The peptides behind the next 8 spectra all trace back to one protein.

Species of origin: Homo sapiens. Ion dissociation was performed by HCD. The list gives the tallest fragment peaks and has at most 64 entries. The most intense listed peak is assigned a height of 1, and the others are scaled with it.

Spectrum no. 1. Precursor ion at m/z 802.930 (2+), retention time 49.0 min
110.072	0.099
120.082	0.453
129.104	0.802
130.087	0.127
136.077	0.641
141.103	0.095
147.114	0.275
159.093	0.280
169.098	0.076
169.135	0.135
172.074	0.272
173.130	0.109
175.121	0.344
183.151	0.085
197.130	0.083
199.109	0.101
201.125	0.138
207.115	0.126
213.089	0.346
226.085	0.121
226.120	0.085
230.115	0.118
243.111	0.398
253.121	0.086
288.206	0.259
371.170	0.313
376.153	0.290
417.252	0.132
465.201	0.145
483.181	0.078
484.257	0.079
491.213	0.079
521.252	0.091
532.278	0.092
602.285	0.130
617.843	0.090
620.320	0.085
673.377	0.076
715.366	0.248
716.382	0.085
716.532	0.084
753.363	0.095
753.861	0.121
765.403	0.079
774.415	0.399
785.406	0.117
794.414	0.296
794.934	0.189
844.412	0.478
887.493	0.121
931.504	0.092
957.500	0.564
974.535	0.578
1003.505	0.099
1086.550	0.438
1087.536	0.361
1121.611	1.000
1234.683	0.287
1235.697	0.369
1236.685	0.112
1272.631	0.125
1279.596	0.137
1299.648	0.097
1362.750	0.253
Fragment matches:
m/z 175.121: y1 +R
m/z 288.206: y2 +L
m/z 417.252: y3 +E
m/z 532.278: y4 +D
m/z 774.415: y6 +NK
m/z 887.493: y7 +L
m/z 974.535: y8 +S
m/z 1121.611: y9 +F
m/z 1234.683: y10 +L
m/z 617.843: y10++
m/z 1362.750: y11 +Q
m/z 172.074: b2 +NG
m/z 243.111: b3 +A
m/z 371.170: b4 +Q
m/z 484.257: b5 +L
m/z 957.500: y8-NH3
m/z 226.085: b3-NH3
m/z 1299.648: b12-H2O
m/z 794.414: precursor-NH3++
m/z 173.130: internal SL-CO
m/z 201.125: internal SL
m/z 120.082: immonium F
m/z 1235.697: y10 M+1
Top candidate: NGAQLFSLNKDELR (0.99)

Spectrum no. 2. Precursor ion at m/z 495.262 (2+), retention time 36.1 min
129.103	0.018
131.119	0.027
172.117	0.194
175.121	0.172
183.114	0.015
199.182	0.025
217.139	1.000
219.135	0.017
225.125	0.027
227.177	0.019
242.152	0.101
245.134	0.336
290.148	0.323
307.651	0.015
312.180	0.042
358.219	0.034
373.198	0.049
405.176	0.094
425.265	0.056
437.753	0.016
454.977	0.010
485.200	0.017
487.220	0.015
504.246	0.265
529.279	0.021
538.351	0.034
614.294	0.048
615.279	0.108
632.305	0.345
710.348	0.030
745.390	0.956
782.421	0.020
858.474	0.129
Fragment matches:
m/z 175.121: y1 +R
m/z 290.148: y2 +D
m/z 405.176: y3 +D
m/z 504.246: y4 +V
m/z 632.305: y5 +Q
m/z 745.390: y6 +L
m/z 373.198: y6++
m/z 858.474: y7 +I
m/z 245.134: b2 +MI
m/z 358.219: b3 +L
m/z 487.220: y4-NH3
m/z 614.294: y5-H2O
m/z 615.279: y5-NH3
m/z 307.651: y5-H2O++
m/z 217.139: a2
m/z 199.182: internal IL-CO
m/z 227.177: internal IL
m/z 242.152: internal LQ
Top candidate: MILQVDDR (0.99)

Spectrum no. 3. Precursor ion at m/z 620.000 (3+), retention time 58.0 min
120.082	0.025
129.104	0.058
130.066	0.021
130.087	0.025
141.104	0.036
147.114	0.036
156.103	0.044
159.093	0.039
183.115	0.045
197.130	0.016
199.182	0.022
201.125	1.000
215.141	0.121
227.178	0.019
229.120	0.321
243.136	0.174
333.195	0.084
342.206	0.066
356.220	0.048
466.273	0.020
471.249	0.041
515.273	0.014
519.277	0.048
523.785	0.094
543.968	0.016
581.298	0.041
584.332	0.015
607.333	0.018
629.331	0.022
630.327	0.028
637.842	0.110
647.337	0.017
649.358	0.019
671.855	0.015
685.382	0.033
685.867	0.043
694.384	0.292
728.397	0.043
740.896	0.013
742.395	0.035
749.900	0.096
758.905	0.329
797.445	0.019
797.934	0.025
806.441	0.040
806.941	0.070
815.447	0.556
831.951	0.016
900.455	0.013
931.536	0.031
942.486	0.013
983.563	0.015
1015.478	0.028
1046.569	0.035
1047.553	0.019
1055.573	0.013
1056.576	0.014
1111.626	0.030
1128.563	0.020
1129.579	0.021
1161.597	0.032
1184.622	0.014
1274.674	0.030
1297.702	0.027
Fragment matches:
m/z 147.114: y1 +K
m/z 333.195: y2 +W
m/z 519.277: y3 +W
m/z 647.337: y4 +Q
m/z 931.536: y6 +RK
m/z 466.273: y6++
m/z 1046.569: y7 +D
m/z 523.785: y7++
m/z 1161.597: y8 +D
m/z 581.298: y8++
m/z 1274.674: y9 +L
m/z 637.842: y9++
m/z 694.384: y10++ +I
m/z 758.905: y11++ +E
m/z 815.447: y12++ +L
m/z 543.968: y12+++
m/z 229.120: b2 +DI
m/z 342.206: b3 +L
m/z 471.249: b4 +E
m/z 584.332: b5 +I
m/z 129.104: y1-H2O
m/z 130.087: y1-NH3
m/z 515.273: y7-NH3++
m/z 629.331: y9-NH3++
m/z 685.382: y10-H2O++
m/z 685.867: y10-NH3++
m/z 749.900: y11-H2O++
m/z 806.441: y12-H2O++
m/z 806.941: y12-NH3++
m/z 201.125: a2
m/z 199.182: internal IL-CO
m/z 215.141: internal LE-CO
m/z 227.178: internal IL
m/z 243.136: internal LE
m/z 356.220: internal ILE
m/z 159.093: immonium W
Top candidate: DILEILDDRKQWWK (0.90)

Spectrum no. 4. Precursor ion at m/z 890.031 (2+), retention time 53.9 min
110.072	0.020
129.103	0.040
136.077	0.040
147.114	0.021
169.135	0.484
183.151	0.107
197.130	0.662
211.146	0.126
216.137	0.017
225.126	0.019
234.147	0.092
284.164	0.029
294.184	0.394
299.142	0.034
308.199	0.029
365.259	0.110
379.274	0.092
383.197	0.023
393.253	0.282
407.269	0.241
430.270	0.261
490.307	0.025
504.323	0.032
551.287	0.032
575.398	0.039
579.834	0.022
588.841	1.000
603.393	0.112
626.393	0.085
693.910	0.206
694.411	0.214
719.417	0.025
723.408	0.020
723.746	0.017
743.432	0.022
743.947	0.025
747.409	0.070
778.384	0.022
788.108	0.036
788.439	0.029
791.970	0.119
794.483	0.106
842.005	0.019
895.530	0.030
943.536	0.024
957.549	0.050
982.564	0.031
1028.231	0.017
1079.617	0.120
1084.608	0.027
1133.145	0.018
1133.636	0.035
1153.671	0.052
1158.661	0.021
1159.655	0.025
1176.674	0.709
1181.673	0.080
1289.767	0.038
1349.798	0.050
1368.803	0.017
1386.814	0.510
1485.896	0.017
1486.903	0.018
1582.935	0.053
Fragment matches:
m/z 147.114: y1 +K
m/z 234.147: y2 +S
m/z 430.270: y4 +PV
m/z 626.393: y6 +PV
m/z 794.483: y8 +PA
m/z 895.530: y9 +T
m/z 982.564: y10 +S
m/z 1079.617: y11 +P
m/z 1176.674: y12 +P
m/z 588.841: y12++
m/z 1289.767: y13 +L
m/z 1386.814: y14 +P
m/z 693.910: y14++
m/z 1582.935: y16 +PV
m/z 791.970: y16++
m/z 197.130: b2 +PV
m/z 294.184: b3 +P
m/z 393.253: b4 +V
m/z 490.307: b5 +P
m/z 603.393: b6 +L
m/z 1153.671: b12
m/z 1349.798: b14 +PV
m/z 129.103: y1-H2O
m/z 216.137: y2-H2O
m/z 1158.661: y12-H2O
m/z 1159.655: y12-NH3
m/z 579.834: y12-H2O++
m/z 1368.803: y14-H2O
m/z 169.135: a2
m/z 365.259: a4
m/z 575.398: a6
m/z 183.151: internal PL-CO
m/z 211.146: internal PL
m/z 284.164: internal PVS
m/z 308.199: internal PLP
m/z 383.197: internal PPST
m/z 407.269: internal PVPL
m/z 504.323: internal PVPLP
m/z 551.287: internal PPSTPA
m/z 694.411: y14++ M+1
Top candidate: PVPVPLPPSTPAPVPVSK (0.99)

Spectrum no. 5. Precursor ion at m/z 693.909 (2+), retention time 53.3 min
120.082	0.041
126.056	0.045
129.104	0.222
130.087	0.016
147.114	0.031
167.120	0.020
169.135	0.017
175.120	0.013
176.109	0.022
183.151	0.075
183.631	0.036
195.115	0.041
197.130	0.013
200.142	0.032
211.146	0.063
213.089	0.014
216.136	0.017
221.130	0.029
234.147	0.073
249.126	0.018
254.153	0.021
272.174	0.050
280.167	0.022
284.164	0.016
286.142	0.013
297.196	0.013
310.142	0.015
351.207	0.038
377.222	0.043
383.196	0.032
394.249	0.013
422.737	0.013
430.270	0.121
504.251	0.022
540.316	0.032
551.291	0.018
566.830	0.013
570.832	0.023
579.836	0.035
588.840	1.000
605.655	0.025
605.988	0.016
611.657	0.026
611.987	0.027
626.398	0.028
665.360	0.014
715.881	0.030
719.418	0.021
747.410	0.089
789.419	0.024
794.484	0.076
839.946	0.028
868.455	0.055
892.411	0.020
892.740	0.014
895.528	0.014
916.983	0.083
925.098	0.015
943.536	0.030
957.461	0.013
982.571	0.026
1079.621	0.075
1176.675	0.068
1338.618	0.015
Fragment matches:
m/z 147.114: y1 +K
m/z 234.147: y2 +S
m/z 430.270: y4 +PV
m/z 626.398: y6 +PV
m/z 794.484: y8 +PA
m/z 895.528: y9 +T
m/z 982.571: y10 +S
m/z 1079.621: y11 +P
m/z 540.316: y11++
m/z 1176.675: y12 +P
m/z 588.840: y12++
m/z 211.146: b2 +PL
m/z 129.104: y1-H2O
m/z 130.087: y1-NH3
m/z 216.136: y2-H2O
m/z 579.836: y12-H2O++
m/z 183.151: a2
m/z 167.120: internal PP-CO
m/z 169.135: internal PV-CO
m/z 195.115: internal PP
m/z 197.130: internal PV
m/z 284.164: internal PVS
m/z 286.142: internal PST
m/z 383.196: internal PPST
m/z 551.291: internal PPSTPA
Top candidate: PLPPSTPAPVPVSK (0.99)

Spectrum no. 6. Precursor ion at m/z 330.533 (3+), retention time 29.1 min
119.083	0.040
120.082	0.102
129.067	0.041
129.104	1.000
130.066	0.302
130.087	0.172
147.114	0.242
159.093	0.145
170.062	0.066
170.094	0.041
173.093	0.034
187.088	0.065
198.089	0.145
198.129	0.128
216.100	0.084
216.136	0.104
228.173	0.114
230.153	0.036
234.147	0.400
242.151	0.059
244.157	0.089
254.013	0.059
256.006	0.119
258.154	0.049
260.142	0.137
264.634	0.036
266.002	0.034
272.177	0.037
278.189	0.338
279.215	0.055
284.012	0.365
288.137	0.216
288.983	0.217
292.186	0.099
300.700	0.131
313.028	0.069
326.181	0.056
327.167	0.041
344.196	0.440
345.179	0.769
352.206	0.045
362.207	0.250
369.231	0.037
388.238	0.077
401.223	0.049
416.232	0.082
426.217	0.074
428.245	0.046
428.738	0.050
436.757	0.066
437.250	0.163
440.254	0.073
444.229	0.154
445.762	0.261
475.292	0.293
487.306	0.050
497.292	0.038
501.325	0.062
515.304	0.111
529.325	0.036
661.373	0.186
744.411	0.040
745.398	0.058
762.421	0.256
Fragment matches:
m/z 147.114: y1 +K
m/z 234.147: y2 +S
m/z 362.207: y3 +Q
m/z 475.292: y4 +L
m/z 661.373: y5 +W
m/z 762.421: y6 +T
m/z 445.762: y7++ +K
m/z 228.173: b2 +VK
m/z 515.304: b4 +TW
m/z 258.154: b4++
m/z 129.104: y1-H2O
m/z 130.087: y1-NH3
m/z 216.136: y2-H2O
m/z 344.196: y3-H2O
m/z 345.179: y3-NH3
m/z 173.093: y3-NH3++
m/z 744.411: y6-H2O
m/z 745.398: y6-NH3
m/z 436.757: y7-H2O++
m/z 437.250: y7-NH3++
m/z 497.292: b4-H2O
m/z 487.306: a4
m/z 198.089: internal QS-H2O
m/z 216.100: internal QS
m/z 230.153: internal KT
m/z 242.151: internal LQ
m/z 260.142: internal TW-CO
m/z 288.137: internal TW
m/z 401.223: internal TWL
m/z 416.232: internal KTW
m/z 159.093: immonium W
Top candidate: VKTWLQSK (0.99)

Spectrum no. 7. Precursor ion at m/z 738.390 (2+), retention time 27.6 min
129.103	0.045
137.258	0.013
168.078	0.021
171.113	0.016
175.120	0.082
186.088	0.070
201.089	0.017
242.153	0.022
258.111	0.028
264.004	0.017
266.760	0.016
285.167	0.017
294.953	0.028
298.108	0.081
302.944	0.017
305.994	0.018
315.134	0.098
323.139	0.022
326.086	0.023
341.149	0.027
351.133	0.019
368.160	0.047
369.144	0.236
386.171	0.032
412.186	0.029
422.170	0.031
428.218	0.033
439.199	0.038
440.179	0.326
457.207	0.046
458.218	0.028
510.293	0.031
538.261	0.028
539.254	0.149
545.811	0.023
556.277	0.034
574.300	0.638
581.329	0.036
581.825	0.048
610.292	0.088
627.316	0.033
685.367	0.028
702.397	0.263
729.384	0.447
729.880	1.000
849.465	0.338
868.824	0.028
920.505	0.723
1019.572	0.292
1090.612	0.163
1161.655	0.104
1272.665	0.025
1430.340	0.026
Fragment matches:
m/z 175.120: y1 +R
m/z 574.300: y5
m/z 702.397: y6 +K
m/z 849.465: y7 +F
m/z 920.505: y8 +A
m/z 1019.572: y9 +V
m/z 510.293: y9++
m/z 1090.612: y10 +A
m/z 545.811: y10++
m/z 1161.655: y11 +A
m/z 581.329: y11++
m/z 186.088: b2 +QG
m/z 315.134: b3 +E
m/z 386.171: b4 +A
m/z 457.207: b5 +A
m/z 556.277: b6 +V
m/z 627.316: b7 +A
m/z 685.367: y6-NH3
m/z 168.078: b2-H2O
m/z 298.108: b3-NH3
m/z 368.160: b4-H2O
m/z 369.144: b4-NH3
m/z 439.199: b5-H2O
m/z 440.179: b5-NH3
m/z 538.261: b6-H2O
m/z 539.254: b6-NH3
m/z 610.292: b7-NH3
m/z 729.384: precursor-H2O++
m/z 729.880: precursor-NH3++
m/z 171.113: internal AV
m/z 201.089: internal EA
m/z 242.153: internal AAV
m/z 258.111: internal GEA
m/z 581.825: y11++ M+1
Top candidate: QGEAAVAFKPTSNR (0.99)

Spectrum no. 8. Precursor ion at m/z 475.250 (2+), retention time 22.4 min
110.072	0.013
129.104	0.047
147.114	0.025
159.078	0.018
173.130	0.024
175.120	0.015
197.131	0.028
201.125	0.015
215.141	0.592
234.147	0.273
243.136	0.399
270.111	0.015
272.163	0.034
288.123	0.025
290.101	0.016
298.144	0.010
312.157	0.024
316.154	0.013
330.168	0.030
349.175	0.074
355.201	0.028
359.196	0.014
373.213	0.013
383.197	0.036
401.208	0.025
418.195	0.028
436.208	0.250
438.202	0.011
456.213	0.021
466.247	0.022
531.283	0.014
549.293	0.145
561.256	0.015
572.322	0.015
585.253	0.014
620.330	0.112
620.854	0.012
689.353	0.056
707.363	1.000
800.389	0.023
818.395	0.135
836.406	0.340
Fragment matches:
m/z 147.114: y1 +K
m/z 234.147: y2 +S
m/z 349.175: y3 +D
m/z 436.208: y4 +S
m/z 549.293: y5 +I
m/z 620.330: y6 +A
m/z 707.363: y7 +S
m/z 836.406: y8 +E
m/z 243.136: b2 +IE
m/z 330.168: b3 +S
m/z 401.208: b4 +A
m/z 129.104: y1-H2O
m/z 418.195: y4-H2O
m/z 531.283: y5-H2O
m/z 689.353: y7-H2O
m/z 818.395: y8-H2O
m/z 312.157: b3-H2O
m/z 383.197: b4-H2O
m/z 215.141: a2
m/z 373.213: a4
m/z 466.247: precursor-H2O++
m/z 159.078: internal SA
m/z 173.130: internal IS-CO
m/z 201.125: internal IS
m/z 270.111: internal ESA-H2O
m/z 272.163: internal SAI
m/z 288.123: internal ESA
m/z 290.101: internal SDS
m/z 298.144: internal ISD-H2O
m/z 316.154: internal ISD
m/z 359.196: internal SAIS
Top candidate: IESAISDSK (0.99)

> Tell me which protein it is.
Epidermal growth factor receptor kinase substrate 8 (EPS8, Q12929).

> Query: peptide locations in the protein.
MILQVDDR (105-112), IESAISDSK (180-188), QGEAAVAFKPTSNR (506-519), DILEILDDRKQWWK (556-569), PVPVPLPPSTPAPVPVSK (632-649), PLPPSTPAPVPVSK (636-649), VKTWLQSK (730-737), NGAQLFSLNKDELR (751-764).

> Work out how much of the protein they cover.
85 of the 822 residues, or 10%.